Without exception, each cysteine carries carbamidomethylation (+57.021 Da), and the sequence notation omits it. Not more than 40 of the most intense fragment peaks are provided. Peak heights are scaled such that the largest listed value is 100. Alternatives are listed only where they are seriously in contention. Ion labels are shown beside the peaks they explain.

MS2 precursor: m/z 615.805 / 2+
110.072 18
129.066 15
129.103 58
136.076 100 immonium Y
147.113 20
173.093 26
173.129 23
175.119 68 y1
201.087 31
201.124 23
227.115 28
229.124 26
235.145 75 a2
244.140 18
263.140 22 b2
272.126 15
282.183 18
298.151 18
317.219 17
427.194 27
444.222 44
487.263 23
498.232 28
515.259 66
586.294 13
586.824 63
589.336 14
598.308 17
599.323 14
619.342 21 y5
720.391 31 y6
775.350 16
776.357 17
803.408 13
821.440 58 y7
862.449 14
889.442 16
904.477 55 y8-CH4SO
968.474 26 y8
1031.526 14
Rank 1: YVM[+15.9949]TTTTLER
Confidence in the match: almost certain, 99%
Matched intensity: 38%; Backbone bonds with an ion: 5 of 9; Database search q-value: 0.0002; Precursor neutral mass: 1229.595 Da; Residues the ladder does not order: Y1-V2, T6-E9

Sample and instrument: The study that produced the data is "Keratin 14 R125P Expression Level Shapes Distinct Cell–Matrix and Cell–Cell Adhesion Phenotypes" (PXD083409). The sample derives from Homo sapiens. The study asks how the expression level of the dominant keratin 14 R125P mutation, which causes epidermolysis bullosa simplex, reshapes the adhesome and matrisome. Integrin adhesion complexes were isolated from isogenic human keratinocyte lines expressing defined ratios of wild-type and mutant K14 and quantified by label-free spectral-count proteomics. The peptides result from digestion with trypsin. Note that the instrument was Q Exactive HF.